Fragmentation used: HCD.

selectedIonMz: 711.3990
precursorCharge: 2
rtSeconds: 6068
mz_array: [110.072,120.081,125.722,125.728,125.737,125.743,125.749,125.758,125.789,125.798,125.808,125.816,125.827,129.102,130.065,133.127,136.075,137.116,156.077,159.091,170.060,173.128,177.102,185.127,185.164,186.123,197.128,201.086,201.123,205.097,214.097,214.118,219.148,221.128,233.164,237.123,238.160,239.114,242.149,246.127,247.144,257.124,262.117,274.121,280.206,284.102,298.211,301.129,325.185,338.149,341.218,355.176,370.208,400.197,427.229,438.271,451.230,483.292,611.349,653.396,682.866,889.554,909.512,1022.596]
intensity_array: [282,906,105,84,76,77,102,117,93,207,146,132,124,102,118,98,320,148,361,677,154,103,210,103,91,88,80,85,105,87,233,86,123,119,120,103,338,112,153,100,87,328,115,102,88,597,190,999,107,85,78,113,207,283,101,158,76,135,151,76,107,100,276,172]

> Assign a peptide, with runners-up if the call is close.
{"WNVLGLQGALLTH": "very high, 99%"}

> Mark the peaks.
110.07  immonium H
156.08  y1
159.09  immonium W
239.11  y2-H2O
242.15  internal GAL
257.12  y2
284.10  b2-NH3
298.21  internal ALL
301.13  b2
370.21  y3
400.20  b3
483.29  y4
611.35  y6
909.51  y9
1022.60  y10

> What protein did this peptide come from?
Double-stranded RNA-specific adenosine deaminase (ADAR, P55265), residues 1043 to 1055.